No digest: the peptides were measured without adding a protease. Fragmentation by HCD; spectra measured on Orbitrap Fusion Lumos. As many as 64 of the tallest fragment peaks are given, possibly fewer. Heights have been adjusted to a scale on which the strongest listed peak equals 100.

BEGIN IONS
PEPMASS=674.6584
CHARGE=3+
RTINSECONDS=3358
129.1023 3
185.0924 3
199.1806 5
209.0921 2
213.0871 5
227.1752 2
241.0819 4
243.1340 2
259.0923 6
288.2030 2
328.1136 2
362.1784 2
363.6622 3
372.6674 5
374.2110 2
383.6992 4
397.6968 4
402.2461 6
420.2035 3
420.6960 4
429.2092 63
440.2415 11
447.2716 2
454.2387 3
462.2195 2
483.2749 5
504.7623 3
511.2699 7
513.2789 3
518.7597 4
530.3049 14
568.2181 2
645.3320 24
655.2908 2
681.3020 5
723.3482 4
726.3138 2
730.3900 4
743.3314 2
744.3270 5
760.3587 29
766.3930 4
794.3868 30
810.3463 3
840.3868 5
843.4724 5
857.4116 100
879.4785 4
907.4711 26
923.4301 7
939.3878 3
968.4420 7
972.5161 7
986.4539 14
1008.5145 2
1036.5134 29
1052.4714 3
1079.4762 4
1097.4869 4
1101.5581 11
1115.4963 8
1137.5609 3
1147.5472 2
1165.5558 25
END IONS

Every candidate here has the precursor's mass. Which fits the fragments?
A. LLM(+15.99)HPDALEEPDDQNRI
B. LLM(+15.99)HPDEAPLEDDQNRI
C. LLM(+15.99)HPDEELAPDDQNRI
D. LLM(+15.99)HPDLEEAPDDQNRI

A
Matching b and y ions: 21 for A, 12 for B, 13 for C and 13 for D.

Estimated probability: 99%
Labelled peaks: y7 = 857.4116; y7^2 = 429.2092; b7 = 794.3868; b9 = 1036.5134; y6 = 760.3587; b8 = 907.4711; b10 = 1165.5558; y5 = 645.3320; y4 = 530.3049; y8 = 986.4539; b10-64 = 1101.5581; y9 = 1115.4963; b4 = 511.2699; b9-64 = 972.5161; y8-18 = 968.4420; y3 = 402.2461; EE internal = 259.0923; PD internal = 213.0871; a2 = 199.1806; b8-64 = 843.4724; y7-17 = 840.3868; a4 = 483.2749; a8 = 879.4785; b7^2 = 397.6968; b9^2 = 518.7597; a7 = 766.3930; b6 = 723.3482; b7-64 = 730.3900; y7-17^2 = 420.6960; y9-18 = 1097.4869; EE-18 internal = 241.0819; b8^2 = 454.2387; a10 = 1137.5609; y7-18^2 = 420.2035; PD-28 internal = 185.0924; y4-17 = 513.2789; a9 = 1008.5145; LE internal = 243.1340; PDALEE internal = 655.2908; y2 = 288.2030; b3 = 374.2110; b2 = 227.1752; y6-17 = 743.3314; PDD internal = 328.1136; PDDQNR internal = 726.3138; b4-64 = 447.2716; b6^2 = 362.1784; b10-18 = 1147.5472